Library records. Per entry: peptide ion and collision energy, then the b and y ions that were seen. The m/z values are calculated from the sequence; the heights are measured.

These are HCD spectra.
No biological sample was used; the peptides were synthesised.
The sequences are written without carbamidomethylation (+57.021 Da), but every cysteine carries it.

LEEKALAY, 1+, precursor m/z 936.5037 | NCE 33
182.081 2 y1
243.134 41 b2
253.118 4 y2
372.177 27 b3
500.271 26 b4
565.334 13 y5
571.309 100 b5
684.393 43 b6
694.377 6 y6
755.430 29 b7

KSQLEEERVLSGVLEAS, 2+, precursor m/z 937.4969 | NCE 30
106.050 6 y1
177.087 8 y2
216.134 8 b2
306.130 6 y3
344.193 4 b3
419.214 8 y4
457.277 6 b4
500.757 4 b8++
550.291 3 b9++
586.320 6 b5
606.833 12 b10++
650.349 12 b11++
662.336 5 y7
678.859 40 b12++
715.362 6 b6
728.394 100 b13++
775.420 3 y8
784.936 74 b14++
844.405 4 b7
849.457 95 b15++
884.976 65 b16++
1000.506 5 b8
1030.589 6 y10
1099.574 6 b9
1159.632 7 y11
1212.658 19 b10
1288.674 10 y12
1299.690 6 b11
1356.712 6 b12
1417.717 11 y13
1455.780 10 b13

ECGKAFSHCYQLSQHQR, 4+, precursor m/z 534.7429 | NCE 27
175.119 12 y1
219.114 5 y5+++
220.622 15 y3++
290.081 13 b2
303.178 18 y2
328.167 9 y5++
407.193 11 y9+++
440.236 44 y3
448.738 4 y7++
452.879 16 y10+++
456.854 5 b11+++
481.890 16 y11+++
530.913 8 y12+++
539.216 6 b9++
554.592 28 y13+++
566.245 4 b14+++
568.295 29 y4
597.290 12 y14+++
610.285 61 y9++
616.297 100 y15+++
620.747 6 b10++
655.327 28 y5
669.641 16 y16+++
678.815 16 y10++
684.777 18 b11++
722.331 9 y11++
741.319 12 b12++
768.411 12 y6
784.835 7 b13++
831.384 13 y13++

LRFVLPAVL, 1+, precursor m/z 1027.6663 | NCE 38
132.102 3 y1
231.170 15 y2
270.192 36 b2
399.260 33 y4
417.261 21 b3
512.344 8 y5
516.329 25 b4
629.413 34 b5
726.466 4 b6
797.503 15 b7
896.572 11 b8
914.582 100 y8